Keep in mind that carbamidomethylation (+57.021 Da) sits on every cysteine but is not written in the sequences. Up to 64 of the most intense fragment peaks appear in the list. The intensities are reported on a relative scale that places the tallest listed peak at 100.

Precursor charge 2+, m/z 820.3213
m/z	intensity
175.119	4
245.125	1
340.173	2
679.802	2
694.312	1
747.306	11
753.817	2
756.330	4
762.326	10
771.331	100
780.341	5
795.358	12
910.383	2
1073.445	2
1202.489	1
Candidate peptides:
#1 GGS(+79.97)REYDTGGGSSSSR | 0.90
Formula: C59H95N22O31P | Theoretical neutral mass: 1638.6271 Da | Intensity explained: 86% | Source protein: RNA-binding protein 15 (RBM15, Q96T37) | Protein's organism: Homo sapiens
Ions assigned: y1 = 175.119, y8 = 694.312, y9 = 795.358, y10 = 910.383, y11 = 1073.445, y12 = 1202.489, y13²⁺ = 679.802, y2-NH3 = 245.125, b4-H3PO4 = 340.173, b7-H3PO4 = 747.306, parent-H3PO4²⁺ = 771.331

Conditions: Sample: Homo sapiens. Sample conditions: health: multiple myeloma; strain: AMO-1; extract: phosphopeptide enrichment (Fe3+-IMAC). Digested with trypsin. Instrument used: Q Exactive Plus. Fragmentation used: HCD.